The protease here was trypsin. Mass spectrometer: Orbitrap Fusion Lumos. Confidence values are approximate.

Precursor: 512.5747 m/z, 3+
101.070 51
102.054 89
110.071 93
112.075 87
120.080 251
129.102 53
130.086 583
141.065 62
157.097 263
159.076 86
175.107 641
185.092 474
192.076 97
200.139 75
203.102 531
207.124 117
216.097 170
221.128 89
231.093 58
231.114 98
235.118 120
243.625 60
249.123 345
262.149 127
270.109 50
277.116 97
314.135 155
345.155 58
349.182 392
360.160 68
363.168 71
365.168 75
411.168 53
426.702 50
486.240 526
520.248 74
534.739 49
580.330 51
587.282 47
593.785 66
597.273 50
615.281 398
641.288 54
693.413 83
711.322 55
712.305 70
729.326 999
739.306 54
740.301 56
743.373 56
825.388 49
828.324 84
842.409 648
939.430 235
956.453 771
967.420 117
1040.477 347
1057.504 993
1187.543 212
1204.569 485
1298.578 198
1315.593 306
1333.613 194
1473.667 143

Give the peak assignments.
- 102.054: imm(E)
- 110.071: imm(H)
- 120.080: imm(F)
- 175.107: a2
- 185.092: b2-H2O
- 203.102: b2
- 216.097: internal TN
- 221.128: internal FT-CO
- 231.114: internal FT-H2O
- 243.625: y4++
- 249.123: internal FT
- 262.149: y2
- 277.116: internal EF
- 314.135: b3-H2O
- 345.155: internal FTN-H2O
- 349.182: y3
- 363.168: internal FTN
- 365.168: y6++
- 486.240: y4
- 520.248: y9-H2O++
- 593.785: y10-H2O++
- 597.273: y5-H2O
- 615.281: y5
- 711.322: y6-H2O
- 712.305: y6-NH3
- 729.326: y6
- 825.388: y7-NH3
- 842.409: y7
- 939.430: y8-NH3
- 956.453: y8
- 1040.477: y9-NH3
- 1057.504: y9
- 1187.543: b10
- 1204.569: y10
- 1315.593: y11-H2O
- 1333.613: y11

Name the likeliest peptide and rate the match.
TTEFTNLNEHSSR
Match probability: 99%
Could also be: none in contention